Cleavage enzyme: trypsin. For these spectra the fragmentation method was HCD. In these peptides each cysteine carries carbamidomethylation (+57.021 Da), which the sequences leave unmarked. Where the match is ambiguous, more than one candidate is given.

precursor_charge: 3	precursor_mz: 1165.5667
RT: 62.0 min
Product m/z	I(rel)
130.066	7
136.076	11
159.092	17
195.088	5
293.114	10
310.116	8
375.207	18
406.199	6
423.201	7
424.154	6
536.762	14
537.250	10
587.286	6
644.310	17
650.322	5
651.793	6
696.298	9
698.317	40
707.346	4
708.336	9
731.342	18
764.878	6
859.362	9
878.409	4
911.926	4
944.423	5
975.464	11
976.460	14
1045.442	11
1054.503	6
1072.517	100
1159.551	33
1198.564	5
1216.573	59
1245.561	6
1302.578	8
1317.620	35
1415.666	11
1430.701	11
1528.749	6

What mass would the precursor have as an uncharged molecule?
Take the m/z, subtract 1.00728, multiply what remains by 3, and you get 3493.678 Da.

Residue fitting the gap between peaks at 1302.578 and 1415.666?
A difference of 113.088 is observed; it matches leucine or isoleucine (L/I), residue mass 113.084.

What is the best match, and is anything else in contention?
{"GHDISADYWSLGILMYELLTGSPPFSGPDPMK": 0.99}

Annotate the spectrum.
136.076 -> Y immonium, 159.092 -> W immonium, 195.088 -> b2, 293.114 -> internal-YE, 310.116 -> b3, 375.207 -> y3, 406.199 -> internal-YEL, 423.201 -> b4, 424.154 -> internal-MYE, 536.762 -> y10^2+, 587.286 -> y5, 644.310 -> y6, 651.793 -> b12^2+, 696.298 -> b7, 707.346 -> y14-17^2+, 708.336 -> b13^2+, 731.342 -> y7, 764.878 -> b14^2+, 859.362 -> b8, 878.409 -> y8, 911.926 -> b16^2+, 975.464 -> y9, 976.460 -> b17^2+, 1045.442 -> b9, 1054.503 -> y10-18, 1072.517 -> y10, 1159.551 -> y11, 1198.564 -> y12-18, 1216.573 -> y12, 1245.561 -> b11, 1302.578 -> b12, 1317.620 -> y13, 1415.666 -> b13, 1430.701 -> y14, 1528.749 -> b14